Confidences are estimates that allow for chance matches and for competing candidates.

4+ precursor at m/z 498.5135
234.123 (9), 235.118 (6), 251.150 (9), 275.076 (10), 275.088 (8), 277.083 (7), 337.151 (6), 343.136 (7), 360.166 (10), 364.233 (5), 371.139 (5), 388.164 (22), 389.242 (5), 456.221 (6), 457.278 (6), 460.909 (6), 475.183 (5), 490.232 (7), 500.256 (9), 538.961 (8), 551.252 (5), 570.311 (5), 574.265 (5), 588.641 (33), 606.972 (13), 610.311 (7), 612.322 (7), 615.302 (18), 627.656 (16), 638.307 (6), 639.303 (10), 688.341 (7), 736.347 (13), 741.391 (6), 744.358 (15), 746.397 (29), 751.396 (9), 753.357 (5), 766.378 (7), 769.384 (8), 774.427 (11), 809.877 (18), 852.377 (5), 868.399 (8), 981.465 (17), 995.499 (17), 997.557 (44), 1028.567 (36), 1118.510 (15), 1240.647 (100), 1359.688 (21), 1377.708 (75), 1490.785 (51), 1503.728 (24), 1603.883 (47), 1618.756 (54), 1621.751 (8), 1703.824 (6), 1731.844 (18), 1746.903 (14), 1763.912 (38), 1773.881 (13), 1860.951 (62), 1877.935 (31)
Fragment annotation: y3 +EIK = 389.242; y8^2+ = 457.278; y9 +D = 1028.567; y11 +PD = 1240.647; y12 +H = 1377.708; y13 +I = 1490.785; y14 +L = 1603.883; y15 +C[+57.0215] = 1763.912; y15^3+ = 588.641; y16 +N = 1877.935; b3 +INC[+57.0215] = 388.164; b6 +LIH = 751.396; b13^2+ = 766.378; b15 +AE = 1731.844; y11-NH3^2+ = 612.322; y12-H2O = 1359.688; y15-NH3 = 1746.903; y16-NH3 = 1860.951; b3-NH3 = 371.139; a3 = 360.166; internal-HP = 235.118; internal-IH = 251.150; internal-LIH = 364.233; internal-DRPS = 456.221
Best candidate: INC[+57.0215]LIHPDDRPSLAEIK (confidence 99%)
Theoretical neutral mass: 1990.0306 Da
Error: -2.9 ppm
Matched intensity: 56%
Cleavages seen: 11 of 16
Protein match: Transcription antitermination protein NusB (nusB, B2UNF0)
Protein positions: 172-188
Stretches of unproven order: P7-D8, R10-L13, I16-K17

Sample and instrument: Species of origin: Akkermansia muciniphila ATCC BAA-835. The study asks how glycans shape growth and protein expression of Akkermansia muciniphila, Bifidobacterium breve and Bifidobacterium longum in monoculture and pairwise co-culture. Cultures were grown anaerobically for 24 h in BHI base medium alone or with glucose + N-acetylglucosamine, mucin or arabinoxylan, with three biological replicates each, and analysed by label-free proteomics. Recorded for this sample: strain: ATCC BAA-835; treatment: monoculture; medium: BHI base medium; material: cell pellet; time: 24 h. Digested with trypsin. Spectrometer: timsTOF Pro.